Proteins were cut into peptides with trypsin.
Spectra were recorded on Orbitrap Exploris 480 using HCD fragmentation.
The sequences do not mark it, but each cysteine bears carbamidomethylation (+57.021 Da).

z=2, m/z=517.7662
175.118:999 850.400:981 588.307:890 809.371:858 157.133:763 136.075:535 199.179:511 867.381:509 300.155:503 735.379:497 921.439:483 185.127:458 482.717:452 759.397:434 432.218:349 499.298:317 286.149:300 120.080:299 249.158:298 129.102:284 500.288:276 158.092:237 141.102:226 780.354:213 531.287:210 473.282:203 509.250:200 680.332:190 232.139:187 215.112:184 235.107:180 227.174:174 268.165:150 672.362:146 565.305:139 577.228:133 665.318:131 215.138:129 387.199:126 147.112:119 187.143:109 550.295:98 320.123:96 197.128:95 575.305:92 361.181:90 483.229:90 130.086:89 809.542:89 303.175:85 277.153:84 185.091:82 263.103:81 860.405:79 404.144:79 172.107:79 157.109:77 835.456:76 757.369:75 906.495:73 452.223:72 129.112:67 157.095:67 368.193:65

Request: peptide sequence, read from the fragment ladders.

The precursor sits at m/z 517.7662 with charge 2+, so the neutral mass is 1033.518 Da.

Here is the y series, read from the C-terminus and starting from water plus a proton (19.018):
y1 175.118: +156.100 = R
y2 232.139: +57.021 = G
y3 361.181: +129.042 = E
y4 432.218: +71.037 = A
y5 531.287: +99.069 = V
y6 588.307: +57.020 = G
y7 735.379: +147.072 = F
y8 850.400: +115.021 = D
y9 921.439: +71.039 = A
Interval from the last y ion to the full peptide (MH+): 113.09 = L/I

The b-ion series, read from the N-terminus, with a start of 1.007 (one proton):
b2 185.127: +184.120 = possibly A + L/I
b3 300.155: +115.028 = D
b 860.405: +560.250 = residues not identified by this step
From the last b ion to the whole peptide (MH+ - H2O): 156.11 = R

It matches LADFGVAEGR, which is 1033.519 Da by calculation. Caveat: nothing in these steps tells L from I.

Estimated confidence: 0.99
Annotated peaks: Imm-F = 120.080 | internal-GV-CO = 129.102 | Imm-R = 129.112 | internal-GV = 157.095 | y1-H2O = 157.109 | a2 = 157.133 | y1-NH3 = 158.092 | y1 = 175.118 | b2 = 185.127 | y2-NH3 = 215.112 | y2 = 232.139 | internal-DF-CO = 235.107 | internal-DF = 263.103 | b3 = 300.155 | internal-DFG = 320.123 | y3 = 361.181 | y7^2 = 368.193 | y4 = 432.218 | prec-NH3^2 = 509.250 | y5 = 531.287 | y6 = 588.307 | y7 = 735.379 | y8 = 850.400 | b9 = 860.405 | y9 = 921.439